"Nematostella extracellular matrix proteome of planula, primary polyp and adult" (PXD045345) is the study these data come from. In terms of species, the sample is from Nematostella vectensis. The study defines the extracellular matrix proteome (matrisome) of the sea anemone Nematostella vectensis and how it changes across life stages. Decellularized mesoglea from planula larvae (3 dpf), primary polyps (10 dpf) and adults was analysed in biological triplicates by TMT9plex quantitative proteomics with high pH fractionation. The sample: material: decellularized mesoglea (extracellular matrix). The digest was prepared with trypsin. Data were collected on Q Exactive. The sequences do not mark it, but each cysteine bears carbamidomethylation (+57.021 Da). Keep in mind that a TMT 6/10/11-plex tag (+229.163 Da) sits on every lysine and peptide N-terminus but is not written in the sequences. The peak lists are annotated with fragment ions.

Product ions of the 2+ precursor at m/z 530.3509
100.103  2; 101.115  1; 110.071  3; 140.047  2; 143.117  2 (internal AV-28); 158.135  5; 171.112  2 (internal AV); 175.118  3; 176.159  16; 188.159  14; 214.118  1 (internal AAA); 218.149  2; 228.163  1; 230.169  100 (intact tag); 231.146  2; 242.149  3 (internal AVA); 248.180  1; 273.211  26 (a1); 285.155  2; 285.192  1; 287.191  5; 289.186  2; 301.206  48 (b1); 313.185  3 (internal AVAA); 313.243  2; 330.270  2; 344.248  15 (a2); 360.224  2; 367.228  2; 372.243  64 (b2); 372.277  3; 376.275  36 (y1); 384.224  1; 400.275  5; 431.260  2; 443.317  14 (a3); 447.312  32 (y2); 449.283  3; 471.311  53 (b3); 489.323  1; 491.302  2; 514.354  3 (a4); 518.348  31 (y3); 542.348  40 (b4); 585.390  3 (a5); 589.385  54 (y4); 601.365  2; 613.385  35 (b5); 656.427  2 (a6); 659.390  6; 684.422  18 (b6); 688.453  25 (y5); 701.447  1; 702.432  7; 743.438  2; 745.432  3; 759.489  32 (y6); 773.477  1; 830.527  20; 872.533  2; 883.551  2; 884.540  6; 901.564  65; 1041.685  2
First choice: AAVAAAK [very strong, 99%]
Modified residues: only the fixed ones | Elemental formula: C42[13C]8H88N10[15N]2O12 | Calculated monoisotopic mass: 1058.6854 Da | Precursor mass error: +1.8 ppm | Explained intensity: 76% | Cleavages seen: 6 of 6 | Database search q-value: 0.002 | Source protein: Histone H2B (NEMVEDRAFT_v1g219654, A7SYT4) | Location: 5-11 | Taxon: Nematostella vectensis | Neutral mass: 1058.687 Da | Residues the ladder does not order: none